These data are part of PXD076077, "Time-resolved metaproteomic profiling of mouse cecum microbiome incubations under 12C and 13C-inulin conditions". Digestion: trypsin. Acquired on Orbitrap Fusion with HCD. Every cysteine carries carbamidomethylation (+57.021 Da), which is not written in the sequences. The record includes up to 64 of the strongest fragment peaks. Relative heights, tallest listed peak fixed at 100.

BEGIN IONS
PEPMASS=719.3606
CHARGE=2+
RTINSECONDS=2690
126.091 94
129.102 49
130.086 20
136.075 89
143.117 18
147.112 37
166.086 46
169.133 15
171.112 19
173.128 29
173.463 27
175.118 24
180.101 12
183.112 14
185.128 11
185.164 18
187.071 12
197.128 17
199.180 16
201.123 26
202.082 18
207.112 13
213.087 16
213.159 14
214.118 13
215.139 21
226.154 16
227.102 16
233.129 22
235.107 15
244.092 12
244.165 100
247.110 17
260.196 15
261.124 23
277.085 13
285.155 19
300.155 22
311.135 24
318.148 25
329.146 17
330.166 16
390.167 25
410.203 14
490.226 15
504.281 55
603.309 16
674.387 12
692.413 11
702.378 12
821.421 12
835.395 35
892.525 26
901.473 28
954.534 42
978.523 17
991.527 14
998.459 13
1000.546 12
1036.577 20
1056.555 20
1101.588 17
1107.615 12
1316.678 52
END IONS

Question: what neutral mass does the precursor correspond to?
Evaluating 2 × (m/z − 1.00728) gives 1436.707 Da.

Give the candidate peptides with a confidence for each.
#1 LGEM[Oxidation]GLM[Oxidation]GIPYPK, probability 0.99

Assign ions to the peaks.
y(2)	244.165
immonium Y	136.075
y(4)	504.281
y(1)-H2O	129.102
y(1)	147.112
internal M[Oxidation]GL	318.148
b(3)	300.155
y(1)-NH3	130.086
b(2)	171.112
a(2)	143.117
y(2)-H2O	226.154
y(9)	991.527
y(7)	821.421
y(6)	674.387

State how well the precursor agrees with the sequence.
The error is +1.6 ppm, given a calculated m/z of 719.3595.

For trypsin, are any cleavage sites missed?
No, none.

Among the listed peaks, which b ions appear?
b2 and b3.

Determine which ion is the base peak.
Identity of m/z 244.165: y(2) - the last 2 residues (PK), charge 1+.